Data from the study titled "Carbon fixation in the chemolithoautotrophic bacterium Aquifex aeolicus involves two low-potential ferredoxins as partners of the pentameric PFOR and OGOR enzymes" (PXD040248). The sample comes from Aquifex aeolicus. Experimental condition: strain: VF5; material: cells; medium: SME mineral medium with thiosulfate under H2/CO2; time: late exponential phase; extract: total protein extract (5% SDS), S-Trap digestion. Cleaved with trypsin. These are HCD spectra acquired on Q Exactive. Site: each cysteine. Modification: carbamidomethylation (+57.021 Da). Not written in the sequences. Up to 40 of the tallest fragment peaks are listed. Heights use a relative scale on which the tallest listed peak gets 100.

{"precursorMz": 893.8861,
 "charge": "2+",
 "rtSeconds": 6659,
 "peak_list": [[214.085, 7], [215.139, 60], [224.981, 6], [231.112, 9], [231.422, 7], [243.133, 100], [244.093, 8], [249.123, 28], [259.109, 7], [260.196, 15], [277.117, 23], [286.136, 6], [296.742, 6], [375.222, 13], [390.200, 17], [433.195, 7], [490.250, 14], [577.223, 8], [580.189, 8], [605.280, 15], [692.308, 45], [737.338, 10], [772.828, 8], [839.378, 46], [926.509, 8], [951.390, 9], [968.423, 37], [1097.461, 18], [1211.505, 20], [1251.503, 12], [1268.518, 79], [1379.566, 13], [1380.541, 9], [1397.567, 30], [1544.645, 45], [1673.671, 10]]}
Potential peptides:
1. IEFEGNEEFSDDDLK (0.99)
Theoretical neutral mass: 1785.7581 Da
Error: -0.3 ppm
Backbone bonds with an ion: 13 of 14
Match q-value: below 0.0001
Protein match: Outer membrane protein assembly factor BamA (omp, O67326)
Order taken from the database: L14-K15
Identified fragments: 260.196 y2, 375.222 y3, 490.250 y4, 605.280 y5, 692.308 y6, 839.378 y7, 968.423 y8, 1097.461 y9, 1211.505 y10, 1268.518 y11, 1397.567 y12, 1544.645 y13, 772.828 y13²⁺, 1673.671 y14, 243.133 b2, 390.200 b3, 951.390 y8-NH3, 1251.503 y11-NH3, 1379.566 y12-H2O, 1380.541 y12-NH3, 215.139 a2, 244.093 internal-NE, 249.123 internal-EF-CO, 259.109 internal-EF-H2O, 277.117 internal-EF